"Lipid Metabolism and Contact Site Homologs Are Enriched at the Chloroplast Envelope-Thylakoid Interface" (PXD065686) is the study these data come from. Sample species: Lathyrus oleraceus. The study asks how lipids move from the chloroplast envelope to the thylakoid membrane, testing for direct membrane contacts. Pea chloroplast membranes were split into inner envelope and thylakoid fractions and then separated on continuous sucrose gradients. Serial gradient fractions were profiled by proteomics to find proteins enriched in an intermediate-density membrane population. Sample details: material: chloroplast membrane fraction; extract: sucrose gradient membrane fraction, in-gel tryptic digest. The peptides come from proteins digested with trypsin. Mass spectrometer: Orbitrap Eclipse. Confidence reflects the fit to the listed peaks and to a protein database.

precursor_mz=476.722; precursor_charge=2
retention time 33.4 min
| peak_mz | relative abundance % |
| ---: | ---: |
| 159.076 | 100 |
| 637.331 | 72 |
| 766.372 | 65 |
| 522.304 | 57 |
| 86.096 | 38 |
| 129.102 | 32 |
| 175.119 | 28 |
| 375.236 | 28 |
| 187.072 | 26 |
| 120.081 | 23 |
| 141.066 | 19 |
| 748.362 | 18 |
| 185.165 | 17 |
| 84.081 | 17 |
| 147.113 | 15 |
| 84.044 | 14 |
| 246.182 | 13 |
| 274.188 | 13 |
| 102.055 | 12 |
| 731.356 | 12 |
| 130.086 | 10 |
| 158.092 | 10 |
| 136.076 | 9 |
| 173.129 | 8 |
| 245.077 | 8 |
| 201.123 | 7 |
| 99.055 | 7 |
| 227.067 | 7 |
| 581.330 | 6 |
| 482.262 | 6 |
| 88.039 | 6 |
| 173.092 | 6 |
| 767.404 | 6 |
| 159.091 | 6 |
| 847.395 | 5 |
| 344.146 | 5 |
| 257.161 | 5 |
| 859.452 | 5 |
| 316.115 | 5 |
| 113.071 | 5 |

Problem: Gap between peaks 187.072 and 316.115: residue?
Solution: Observed difference: 129.043. Matching residue: glutamate (E). Residue mass: 129.043.

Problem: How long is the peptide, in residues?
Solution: The peptide has 8 residues.

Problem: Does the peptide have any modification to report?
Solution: None to report.

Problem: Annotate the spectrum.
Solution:
mz,ion
159.076,a2
637.331,y5
766.372,y6
522.304,y4
175.119,y1
375.236,y3
187.072,b2
120.081,imm(F)
748.362,y6-18
84.044,imm(E-18)
274.188,y2
102.055,imm(E)
158.092,y1-17
173.129,internal-TV-28
245.077,internal-ED
201.123,internal-TV
227.067,internal-ED-18
88.039,a1
257.161,y2-17
316.115,b3

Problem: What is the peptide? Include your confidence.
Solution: {"DAEDFTVR": 0.99}